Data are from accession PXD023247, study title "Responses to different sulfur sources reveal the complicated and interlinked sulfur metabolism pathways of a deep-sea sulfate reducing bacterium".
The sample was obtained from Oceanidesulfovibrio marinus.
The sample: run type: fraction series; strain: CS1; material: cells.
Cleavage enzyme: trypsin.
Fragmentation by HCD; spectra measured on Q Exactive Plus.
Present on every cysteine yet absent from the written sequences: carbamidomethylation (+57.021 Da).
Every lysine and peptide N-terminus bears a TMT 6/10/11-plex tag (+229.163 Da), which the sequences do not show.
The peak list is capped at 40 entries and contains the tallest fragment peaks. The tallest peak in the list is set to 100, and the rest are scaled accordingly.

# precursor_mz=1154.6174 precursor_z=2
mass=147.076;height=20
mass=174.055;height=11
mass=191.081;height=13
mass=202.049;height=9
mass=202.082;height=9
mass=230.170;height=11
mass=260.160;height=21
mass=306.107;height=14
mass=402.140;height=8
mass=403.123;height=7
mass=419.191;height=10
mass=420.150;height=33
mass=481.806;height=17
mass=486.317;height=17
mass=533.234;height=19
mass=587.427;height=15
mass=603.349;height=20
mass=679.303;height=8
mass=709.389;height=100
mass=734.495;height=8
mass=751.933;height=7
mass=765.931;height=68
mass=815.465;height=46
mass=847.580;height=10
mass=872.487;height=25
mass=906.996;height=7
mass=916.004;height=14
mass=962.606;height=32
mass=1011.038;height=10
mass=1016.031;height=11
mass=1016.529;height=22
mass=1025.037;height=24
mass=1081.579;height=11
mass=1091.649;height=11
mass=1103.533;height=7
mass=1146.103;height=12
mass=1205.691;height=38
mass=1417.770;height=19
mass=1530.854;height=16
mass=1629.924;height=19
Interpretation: KFIDENPDLVNSW(diox)LQ - fairly high
PTMs: dioxidation on W13
Precursor error: +2.2 ppm
Intensity explained: 86%
Cleavages seen: 13 of 14
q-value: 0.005
Source protein: Glycine betaine ABC transporter substrate-binding protein (DQK91_03140, A0A6P1ZJF1)
Precursor neutral mass: 2307.220 Da
Explained peaks:
* 709.39 = b(8)(2+)
* 765.93 = b(9)(2+)
* 815.47 = b(10)(2+)
* 1205.69 = b(6)
* 420.15 = int. NSW(diox)
* 962.61 = b(4)
* 872.49 = b(11)(2+)
* 1025.04 = b(13)(2+)
* 1016.53 = b(13)-17(2+)
* 260.16 = y(2)
* 147.08 = y(1)
* 1629.92 = b(10)
* 533.23 = int. NSW(diox)L
* 1417.77 = b(8)
* 1530.85 = b(9)
* 587.43 = b(1)
* 306.11 = int. SW(diox)
* 916.00 = b(12)(2+)
* 1146.10 = prec-17(2+)
* 230.17 = cleaved tag
* 1081.58 = b(14)(2+)
* 1091.65 = b(5)
* 1016.03 = b(13)-18(2+)
* 847.58 = b(3)
* 419.19 = int. SW(diox)L
* 202.08 = int. NS
* 679.30 = y(5)
* 734.50 = b(2)
* 402.14 = int. NSW(diox)-18
* 907.00 = b(12)-18(2+)
* 1103.53 = y(9)